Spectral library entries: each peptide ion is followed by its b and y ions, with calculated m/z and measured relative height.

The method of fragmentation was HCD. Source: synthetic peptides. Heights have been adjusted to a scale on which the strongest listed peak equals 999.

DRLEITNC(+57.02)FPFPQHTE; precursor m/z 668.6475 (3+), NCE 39
m=148.060 i=304 = y1
m=249.108 i=96 = y2
m=272.135 i=69 = b2
m=306.143 i=68 = y5^2
m=364.701 i=60 = b6^2
m=385.219 i=72 = b3
m=386.167 i=829 = y3
m=421.722 i=60 = b7^2
m=501.737 i=207 = b8^2
m=501.738 i=207 = y8^2
m=514.262 i=683 = b4
m=611.278 i=999 = y5
m=627.346 i=558 = b5
m=728.394 i=369 = b6
m=758.347 i=140 = y6
m=842.437 i=578 = b7
m=855.400 i=375 = y7
m=1002.467 i=336 = b8
m=1002.468 i=336 = y8

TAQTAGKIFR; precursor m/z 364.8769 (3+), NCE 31
m=173.092 i=507 = b2
m=175.119 i=999 = y1
m=310.698 i=373 = y5^2
m=322.187 i=697 = y2
m=346.216 i=514 = y6^2
m=396.740 i=344 = y7^2
m=435.271 i=904 = y3
m=496.288 i=262 = y9^2
m=620.388 i=965 = y5
m=691.425 i=909 = y6
m=792.473 i=908 = y7

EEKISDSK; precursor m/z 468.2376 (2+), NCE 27
m=147.113 i=843 = y1
m=234.145 i=999 = y2
m=339.195 i=120 = y6^2
m=403.716 i=71 = y7^2
m=436.204 i=160 = y4
m=549.288 i=208 = y5
m=677.383 i=250 = y6
m=702.330 i=221 = b6

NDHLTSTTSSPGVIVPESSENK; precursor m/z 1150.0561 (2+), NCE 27
m=367.136 i=116 = b3
m=480.220 i=128 = b4
m=564.262 i=59 = y5
m=581.268 i=115 = b5
m=790.358 i=999 = y7
m=889.426 i=266 = y8
m=1002.510 i=162 = y9
m=1035.521 i=107 = y20^2
m=1044.459 i=101 = b10
m=1255.653 i=251 = y12
m=1297.602 i=103 = b13
m=1342.685 i=62 = y13
m=1410.686 i=214 = b14
m=1429.717 i=154 = y14
m=1509.754 i=491 = b15
m=1530.765 i=63 = y15
m=1718.844 i=83 = y17

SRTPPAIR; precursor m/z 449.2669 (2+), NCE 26
m=175.119 i=999 = y1
m=244.140 i=209 = b2
m=553.346 i=477 = y5
m=610.331 i=517 = b6
m=654.393 i=683 = y6
m=723.415 i=432 = b7

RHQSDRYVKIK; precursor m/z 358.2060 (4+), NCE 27
m=147.113 i=313 = y1
m=147.587 i=999 = b2^2
m=211.617 i=141 = b3^2
m=260.197 i=100 = y2
m=294.167 i=505 = b2
m=390.697 i=170 = b6^2
m=390.876 i=134 = b9^3
m=428.570 i=103 = b10^3
m=472.228 i=94 = b7^2
m=504.795 i=556 = y8^2
m=521.763 i=324 = b8^2
m=568.825 i=273 = y9^2
m=585.810 i=846 = b9^2

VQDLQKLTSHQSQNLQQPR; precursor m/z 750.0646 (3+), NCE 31
m=175.119 i=76 = y1
m=228.134 i=711 = b2
m=272.172 i=522 = y2
m=343.161 i=721 = b3
m=400.230 i=294 = y3
m=456.245 i=149 = b4
m=528.289 i=313 = y4
m=549.786 i=48 = y9^2
m=575.814 i=65 = b10^2
m=618.316 i=208 = y10^2
m=639.844 i=249 = b11^2
m=641.373 i=222 = y5
m=661.832 i=139 = y11^2
m=683.360 i=95 = b12^2
m=712.355 i=208 = y12^2
m=747.389 i=70 = b13^2
m=755.416 i=396 = y6
m=768.898 i=323 = y13^2
m=804.410 i=96 = b14^2
m=825.483 i=106 = b7
m=832.945 i=559 = y14^2
m=860.952 i=53 = b15^2
m=883.474 i=277 = y7
m=896.974 i=274 = y15^2
m=926.531 i=45 = b8
m=953.516 i=439 = y16^2
m=970.506 i=999 = y8
m=989.011 i=66 = b17^2
m=1011.030 i=859 = y17^2
m=1013.563 i=55 = b9
m=1075.059 i=72 = y18^2
m=1098.565 i=474 = y9
m=1150.621 i=100 = b10
m=1235.624 i=158 = y10
m=1322.656 i=134 = y11
m=1423.704 i=187 = y12

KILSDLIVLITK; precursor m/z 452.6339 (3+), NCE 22
m=147.113 i=25 = y1
m=237.668 i=33 = y4^2
m=242.186 i=6 = b2
m=248.160 i=105 = y2
m=279.168 i=4 = b5^2
m=287.202 i=155 = y5^2
m=335.710 i=29 = b6^2
m=343.744 i=109 = y6^2
m=355.270 i=13 = b3
m=361.245 i=188 = y3
m=392.252 i=48 = b7^2
m=400.286 i=12 = y7^2
m=441.787 i=40 = b8^2
m=442.302 i=19 = b4
m=474.329 i=375 = y4
m=498.329 i=8 = b9^2
m=557.329 i=325 = b5
m=573.397 i=999 = y5
m=605.394 i=4 = b11^2
m=670.413 i=925 = b6
m=686.481 i=233 = y6
m=783.497 i=333 = b7
m=799.565 i=8 = y7
m=882.566 i=79 = b8
m=995.650 i=9 = b9

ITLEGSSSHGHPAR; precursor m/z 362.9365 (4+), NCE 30
m=172.108 i=206 = y3^2
m=175.119 i=604 = y1
m=215.139 i=551 = b2
m=246.156 i=80 = y2
m=337.678 i=336 = y6^2
m=343.209 i=806 = y3
m=381.194 i=185 = y7^2
m=424.710 i=238 = y8^2
m=468.226 i=130 = y9^2
m=480.268 i=440 = y4
m=496.736 i=999 = y10^2
m=537.289 i=811 = y5
m=561.258 i=583 = y11^2
m=674.348 i=215 = y6
m=761.380 i=120 = y7

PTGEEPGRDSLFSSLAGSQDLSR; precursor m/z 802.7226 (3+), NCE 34
m=175.119 i=332 = y1
m=199.108 i=326 = b2
m=256.129 i=95 = b3
m=262.151 i=96 = y2
m=375.235 i=597 = y3
m=385.172 i=157 = b4
m=470.212 i=40 = b9^2
m=490.262 i=126 = y4
m=513.728 i=82 = b10^2
m=514.214 i=198 = b5
m=570.270 i=112 = b11^2
m=618.321 i=125 = y5
m=643.804 i=64 = b12^2
m=687.320 i=77 = b13^2
m=705.353 i=173 = y6
m=730.836 i=26 = b14^2
m=762.374 i=975 = y7
m=824.390 i=34 = b8
m=833.411 i=999 = y8
m=898.450 i=58 = y17^2
m=939.417 i=50 = b9
m=946.495 i=217 = y9
m=946.977 i=423 = y18^2
m=1011.498 i=102 = y19^2
m=1016.466 i=91 = b20^2
m=1026.449 i=82 = b10
m=1033.527 i=220 = y10
m=1104.530 i=381 = y21^2
m=1120.559 i=273 = y11
m=1139.533 i=131 = b11
m=1155.054 i=358 = y22^2
m=1267.628 i=115 = y12
m=1286.601 i=51 = b12
m=1460.665 i=29 = b14
m=1467.744 i=41 = y14